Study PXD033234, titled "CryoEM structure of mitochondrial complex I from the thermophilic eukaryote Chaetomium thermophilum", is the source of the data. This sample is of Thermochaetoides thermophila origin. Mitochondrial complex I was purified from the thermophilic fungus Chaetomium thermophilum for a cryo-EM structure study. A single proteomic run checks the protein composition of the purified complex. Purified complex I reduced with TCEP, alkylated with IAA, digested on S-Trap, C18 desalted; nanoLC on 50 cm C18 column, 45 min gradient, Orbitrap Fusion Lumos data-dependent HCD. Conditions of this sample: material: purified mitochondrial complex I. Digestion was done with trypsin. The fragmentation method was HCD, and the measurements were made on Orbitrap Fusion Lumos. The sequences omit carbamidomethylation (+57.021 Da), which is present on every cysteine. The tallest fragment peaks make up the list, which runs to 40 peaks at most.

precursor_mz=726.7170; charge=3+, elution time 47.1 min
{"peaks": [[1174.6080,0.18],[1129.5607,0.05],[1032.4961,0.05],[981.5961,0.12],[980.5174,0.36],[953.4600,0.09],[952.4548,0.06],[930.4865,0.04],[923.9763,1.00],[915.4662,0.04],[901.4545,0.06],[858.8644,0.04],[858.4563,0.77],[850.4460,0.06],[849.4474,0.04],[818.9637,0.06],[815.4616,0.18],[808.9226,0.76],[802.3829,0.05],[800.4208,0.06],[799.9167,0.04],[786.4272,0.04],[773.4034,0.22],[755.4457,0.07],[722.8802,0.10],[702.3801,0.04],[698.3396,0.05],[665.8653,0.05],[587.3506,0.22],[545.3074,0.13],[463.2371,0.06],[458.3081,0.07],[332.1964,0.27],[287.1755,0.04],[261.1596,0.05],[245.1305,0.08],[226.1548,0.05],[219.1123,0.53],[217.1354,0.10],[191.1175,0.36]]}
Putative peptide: AFIMVATNRPFDLDEAVLR (confidence 99%)
Modifications: none
Formula: C98H156N26O28S
Calculated mass: 2177.1303 Da
Precursor mass error: -0.5 ppm
Matched intensity: 85%
Protein match: AAA+ ATPase domain-containing protein (CTHT_0001250, G0RZ07)
Position in protein: 935-953
Order not shown by the fragments: A1-F2, P10-F11, A16-R19
Matched peaks:
- 923.98: y16++
- 858.46: y15++
- 808.92: y14++
- 219.11: b2
- 191.12: a2
- 980.52: y17++
- 332.20: b3
- 773.40: y13++
- 587.35: y5
- 815.46: y7
- 1174.61: y10
- 217.14: int(IM-CO)
- 722.88: y12++
- 245.13: int(IM)
- 458.31: y4
- 463.24: b4
- 800.42: y14-H2O++ iso1
- 665.87: y11++
- 261.16: int(FI)
- 849.45: y15-H2O++
- 799.92: y14-H2O++
- 702.38: y6
- 930.49: y8
- 915.47: y16-NH3++